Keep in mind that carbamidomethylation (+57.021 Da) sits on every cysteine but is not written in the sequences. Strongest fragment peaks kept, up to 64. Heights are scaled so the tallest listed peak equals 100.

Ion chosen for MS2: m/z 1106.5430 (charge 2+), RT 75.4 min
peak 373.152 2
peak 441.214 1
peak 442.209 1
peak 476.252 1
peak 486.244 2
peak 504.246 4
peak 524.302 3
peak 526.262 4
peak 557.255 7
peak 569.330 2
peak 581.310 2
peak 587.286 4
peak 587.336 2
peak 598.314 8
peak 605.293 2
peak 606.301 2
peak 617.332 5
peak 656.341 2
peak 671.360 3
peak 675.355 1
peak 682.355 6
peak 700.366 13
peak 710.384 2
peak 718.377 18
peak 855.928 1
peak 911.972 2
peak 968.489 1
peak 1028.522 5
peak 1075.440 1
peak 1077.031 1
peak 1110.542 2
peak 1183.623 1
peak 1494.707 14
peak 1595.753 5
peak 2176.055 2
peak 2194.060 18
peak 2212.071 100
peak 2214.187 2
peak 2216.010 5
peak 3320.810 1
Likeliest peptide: MGTTILTPTADGDLDIAYTSR
Confidence: 0.90
Modified residues: none
Elemental formula: C94H154N24O35S
Monoisotopic mass: 2211.0729 Da
Backbone bonds with an ion: 6 of 20
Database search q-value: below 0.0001
Neutral mass: 2211.071 Da
Peak labels: 373.152 (b4-H2O) | 476.252 (a5) | 504.246 (b5) | 526.262 (y4) | 617.332 (b6) | 700.366 (b7-H2O) | 710.384 (y6) | 718.377 (b7) | 1110.542 (y10) | 1494.707 (y14) | 1595.753 (y15) | 2212.071 (prec)

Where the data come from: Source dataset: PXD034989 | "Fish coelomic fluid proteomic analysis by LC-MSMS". Proteins were cut into peptides with trypsin. Analysis was carried out on timsTOF Pro.